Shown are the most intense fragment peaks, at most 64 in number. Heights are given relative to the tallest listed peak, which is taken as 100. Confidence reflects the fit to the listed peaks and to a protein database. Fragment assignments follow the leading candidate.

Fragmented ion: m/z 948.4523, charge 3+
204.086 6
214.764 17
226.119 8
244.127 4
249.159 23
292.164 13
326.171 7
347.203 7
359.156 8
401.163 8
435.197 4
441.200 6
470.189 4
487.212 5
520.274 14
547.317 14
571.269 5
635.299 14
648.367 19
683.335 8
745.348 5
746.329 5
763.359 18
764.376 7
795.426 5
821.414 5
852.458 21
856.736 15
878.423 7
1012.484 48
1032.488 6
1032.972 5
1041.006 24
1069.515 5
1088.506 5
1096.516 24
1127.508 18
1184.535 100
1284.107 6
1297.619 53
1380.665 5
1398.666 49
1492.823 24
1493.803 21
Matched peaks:
347.203  y3 +TAR
547.317  y5 +SL
648.367  y6 +T
795.426  y7 +F
852.458  y8 +G
1012.484  y9 +C[+57.0215]
1127.508  y10 +D
1184.535  y11 +G
1297.619  y12 +L
1398.666  y13 +T
878.423  y16++ +DNK
1041.006  y19++ +PLD
1284.107  y23++
520.274  b4
635.299  b5 +D
763.359  b6 +Q
1088.506  b9 +PLD
1380.665  y13-H2O
1032.488  y19-NH3++
1096.516  y20-NH3++
745.348  b6-H2O
746.329  b6-NH3
821.414  b14-H2O++
249.159  a2
226.119  internal QP
244.127  internal KD
292.164  internal YK
326.171  internal PLD
359.156  internal KDD
441.200  internal PLDD
487.212  internal KDDQ
683.335  internal PLDDNK
Peptide call: LYKDDQPLDDNKTLGDC[+57.0215]GFTSLTAR
Estimated confidence: 99%
Close rivals: none close
Modified residues: carbamidomethylation on C17
Formula: C121H191N33O44S
Calculated mass: 2842.3443 Da
Precursor mass error: -3.3 ppm
Share of listed intensity explained: 82%
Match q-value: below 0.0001
Protein match: Elongin-B (DPMN_012366, A0A9D4N6W4)
Residues: 44-68
Protein's organism: Dreissena polymorpha
Observed mass: 2842.335 Da

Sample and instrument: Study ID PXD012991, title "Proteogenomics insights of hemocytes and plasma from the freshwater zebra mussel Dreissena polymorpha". The origin of the sample is Dreissena polymorpha. The sample was digested using trypsin. For these measurements the instrument was Q Exactive.